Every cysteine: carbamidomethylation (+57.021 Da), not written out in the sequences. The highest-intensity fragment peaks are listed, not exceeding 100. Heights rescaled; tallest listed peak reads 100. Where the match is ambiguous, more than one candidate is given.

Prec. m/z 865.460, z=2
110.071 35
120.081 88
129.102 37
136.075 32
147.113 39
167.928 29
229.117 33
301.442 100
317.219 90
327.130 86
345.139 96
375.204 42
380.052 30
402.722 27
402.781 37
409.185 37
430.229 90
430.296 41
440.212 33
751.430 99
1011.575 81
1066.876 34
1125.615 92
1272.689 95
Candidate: AGTDIFNFLSSFIGLK (prob. 99%)
Intensity explained: 67%
Cleavages seen: 8 of 15
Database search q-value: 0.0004
Measured neutral mass: 1728.905 Da
Assignments:
imm(F)	120.081
y1-H2O	129.102
y1	147.113
internal-DI	229.117
y3	317.219
b4-H2O	327.130
b4	345.139
internal-FNF	409.185
y4	430.296
b5-H2O	440.212
y7	751.430
y9	1011.575
y10	1125.615
y11	1272.689

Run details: Organism of origin: Sus scrofa domesticus. The digest was prepared with trypsin. The fragmentation method was HCD, and the measurements were made on Q Exactive HF.